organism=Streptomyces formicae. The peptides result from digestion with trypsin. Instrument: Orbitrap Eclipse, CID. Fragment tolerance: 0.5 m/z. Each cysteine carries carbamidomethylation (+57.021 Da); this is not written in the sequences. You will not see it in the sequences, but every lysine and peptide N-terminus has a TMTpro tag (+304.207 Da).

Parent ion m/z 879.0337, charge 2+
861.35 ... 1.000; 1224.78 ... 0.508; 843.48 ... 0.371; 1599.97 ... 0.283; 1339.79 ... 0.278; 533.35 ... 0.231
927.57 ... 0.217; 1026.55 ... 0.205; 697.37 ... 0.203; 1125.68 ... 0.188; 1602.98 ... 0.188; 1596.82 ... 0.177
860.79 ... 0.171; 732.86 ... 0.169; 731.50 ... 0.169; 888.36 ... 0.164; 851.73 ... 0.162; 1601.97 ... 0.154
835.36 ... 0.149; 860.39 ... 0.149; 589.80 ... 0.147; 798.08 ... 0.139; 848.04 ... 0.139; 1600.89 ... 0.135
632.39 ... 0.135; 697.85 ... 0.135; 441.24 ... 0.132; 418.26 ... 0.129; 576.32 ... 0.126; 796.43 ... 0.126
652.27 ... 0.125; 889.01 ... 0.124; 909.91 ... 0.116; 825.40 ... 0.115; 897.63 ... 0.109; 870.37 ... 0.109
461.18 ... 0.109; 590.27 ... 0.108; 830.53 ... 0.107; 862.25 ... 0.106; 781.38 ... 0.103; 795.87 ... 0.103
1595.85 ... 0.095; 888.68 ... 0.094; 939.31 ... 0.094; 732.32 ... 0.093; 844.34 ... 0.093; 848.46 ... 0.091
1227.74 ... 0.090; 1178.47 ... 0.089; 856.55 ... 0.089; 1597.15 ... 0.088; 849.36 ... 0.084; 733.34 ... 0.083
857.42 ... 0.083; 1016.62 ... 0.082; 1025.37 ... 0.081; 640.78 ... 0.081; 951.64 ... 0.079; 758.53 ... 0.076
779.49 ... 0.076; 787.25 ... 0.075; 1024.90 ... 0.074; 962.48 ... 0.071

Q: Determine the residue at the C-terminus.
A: Arginine, symbol R.

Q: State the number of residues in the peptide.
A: It has 14 residues.

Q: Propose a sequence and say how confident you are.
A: IDVVVANLVGNALR
Match probability: 99%

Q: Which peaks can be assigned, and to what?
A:
418.26  b1
533.35  b2
632.39  b3
731.50  b4
732.32  b4 M+1
830.53  b5
856.55  y8
927.57  y9
1026.55  y10
1125.68  y11
1224.78  y12
1227.74  b9
1339.79  y13

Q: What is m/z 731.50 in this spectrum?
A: m/z: 731.50 | Ion: b4 | Description: the first 4 residues (IDVV), charge 1+